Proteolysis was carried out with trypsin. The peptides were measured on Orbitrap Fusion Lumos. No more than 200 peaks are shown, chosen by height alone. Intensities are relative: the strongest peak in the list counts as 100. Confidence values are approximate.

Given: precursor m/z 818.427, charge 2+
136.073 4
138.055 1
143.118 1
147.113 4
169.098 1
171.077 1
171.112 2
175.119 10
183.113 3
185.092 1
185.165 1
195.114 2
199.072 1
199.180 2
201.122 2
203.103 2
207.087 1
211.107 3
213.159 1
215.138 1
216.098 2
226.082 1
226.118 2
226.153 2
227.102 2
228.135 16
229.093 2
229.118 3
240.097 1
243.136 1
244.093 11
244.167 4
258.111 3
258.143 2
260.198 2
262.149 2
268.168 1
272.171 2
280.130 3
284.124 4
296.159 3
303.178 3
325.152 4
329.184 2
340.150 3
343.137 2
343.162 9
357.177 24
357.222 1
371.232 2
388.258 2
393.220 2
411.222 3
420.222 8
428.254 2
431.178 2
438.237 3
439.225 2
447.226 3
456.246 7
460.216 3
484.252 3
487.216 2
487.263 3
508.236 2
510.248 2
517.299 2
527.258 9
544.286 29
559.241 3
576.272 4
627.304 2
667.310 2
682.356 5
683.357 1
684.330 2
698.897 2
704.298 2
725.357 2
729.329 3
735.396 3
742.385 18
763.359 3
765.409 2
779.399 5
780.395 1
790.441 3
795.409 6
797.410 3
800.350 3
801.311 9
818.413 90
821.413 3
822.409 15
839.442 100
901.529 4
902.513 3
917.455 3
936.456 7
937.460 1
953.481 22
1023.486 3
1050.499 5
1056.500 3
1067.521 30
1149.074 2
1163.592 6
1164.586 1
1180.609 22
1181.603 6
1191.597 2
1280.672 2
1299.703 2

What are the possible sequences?
  INEVLNNPPTPGSQR (99%)

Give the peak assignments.
175.119 y1, 303.178 y2, 544.286 y5, 742.385 y7, 839.442 y8, 420.222 y8^2, 953.481 y9, 1067.521 y10, 1180.609 y11, 228.135 b2, 357.177 b3, 456.246 b4, 797.410 b7, 527.258 y5-NH3, 725.357 y7-NH3, 822.409 y8-NH3, 411.222 y8-H2O^2, 936.456 y9-NH3, 1050.499 y10-NH3, 1163.592 y11-NH3, 211.107 b2-NH3, 340.150 b3-NH3, 438.237 b4-H2O, 779.399 b7-H2O, 329.184 a3, 428.254 a4, 185.165 VL-CO internal, 195.114 PP internal, 201.122 EV-CO internal, 213.159 VL internal, 216.098 SQ internal, 226.082 NE-H2O internal, 229.093 NN internal, 229.118 EV internal, 244.093 NE internal, 296.159 PPT internal, 325.152 NEV-H2O internal, 343.162 NEV internal, 937.460 y9-NH3 iso1, 1164.586 y11-NH3 iso1, 1181.603 y11 iso1

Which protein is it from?
Proteasomal ubiquitin receptor ADRM1 homolog (g.19655, A0A1B6GQQ6, Cuerna arida), residues 121 to 135.

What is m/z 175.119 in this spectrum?
The peak at m/z 175.119 comes from y1, that is, the last residue (R), charge 1+.

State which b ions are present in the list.
b2, b3, b4 and b7.